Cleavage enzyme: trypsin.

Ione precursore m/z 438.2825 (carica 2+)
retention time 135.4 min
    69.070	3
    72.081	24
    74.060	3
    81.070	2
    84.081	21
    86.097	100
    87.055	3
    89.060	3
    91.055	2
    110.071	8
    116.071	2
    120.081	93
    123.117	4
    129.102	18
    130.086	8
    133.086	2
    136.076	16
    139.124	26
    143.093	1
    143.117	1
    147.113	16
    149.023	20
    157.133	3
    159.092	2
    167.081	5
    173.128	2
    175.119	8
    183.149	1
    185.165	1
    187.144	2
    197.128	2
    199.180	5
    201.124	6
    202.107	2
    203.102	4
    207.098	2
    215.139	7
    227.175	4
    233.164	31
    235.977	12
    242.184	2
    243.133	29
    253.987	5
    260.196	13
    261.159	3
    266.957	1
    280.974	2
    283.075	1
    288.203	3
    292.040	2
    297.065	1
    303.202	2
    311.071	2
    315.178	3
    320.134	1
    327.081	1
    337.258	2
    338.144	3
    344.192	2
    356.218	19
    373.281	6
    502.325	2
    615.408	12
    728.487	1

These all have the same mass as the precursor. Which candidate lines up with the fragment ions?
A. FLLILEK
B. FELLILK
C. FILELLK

Select C (FILELLK).

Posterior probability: 0.95
Peak identities:
86.097 → immonium L/I
120.081 → immonium F
233.164 → a2
243.133 → internal LE
84.081 → immonium K-17
356.218 → internal ILE
129.102 → y1-18
147.113 → y1
260.196 → y2
615.408 → y5
130.086 → y1-17
215.139 → internal LE-28
373.281 → y3
199.180 → internal IL-28
227.175 → internal IL
261.159 → b2
502.325 → y4
242.184 → y2-18
728.487 → y6